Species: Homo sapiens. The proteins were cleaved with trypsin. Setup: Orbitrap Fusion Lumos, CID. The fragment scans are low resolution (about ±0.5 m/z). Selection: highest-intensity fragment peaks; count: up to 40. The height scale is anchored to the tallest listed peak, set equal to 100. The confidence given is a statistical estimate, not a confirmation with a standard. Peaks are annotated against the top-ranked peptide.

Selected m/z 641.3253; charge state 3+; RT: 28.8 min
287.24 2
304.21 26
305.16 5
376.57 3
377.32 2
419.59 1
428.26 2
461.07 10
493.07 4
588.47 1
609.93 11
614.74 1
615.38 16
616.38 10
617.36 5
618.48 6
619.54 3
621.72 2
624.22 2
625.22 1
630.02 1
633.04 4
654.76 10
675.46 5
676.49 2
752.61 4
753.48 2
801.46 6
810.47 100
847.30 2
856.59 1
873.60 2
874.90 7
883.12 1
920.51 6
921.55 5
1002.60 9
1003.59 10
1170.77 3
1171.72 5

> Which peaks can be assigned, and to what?
y2 304.21
y5 615.38
b11²⁺ 654.76
y8²⁺ 461.07
b8 1002.60
b4 618.48
y8 920.51
b5 675.46
b8-H2O²⁺ 493.07
b10 1170.77
b5 isotope 676.49
b7 873.60

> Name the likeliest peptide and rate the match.
(+229.16)-PYGAGPTEPAHPVDER, 99%

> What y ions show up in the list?
y2, y5 and y8.

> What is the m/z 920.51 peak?
The peak at m/z 920.51 comes from y8, that is, the last 8 residues (PAHPVDER), charge 1+.

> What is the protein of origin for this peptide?
Fidgetin-like protein 1 (FIGNL1, Q6PIW4), residues 360 to 375.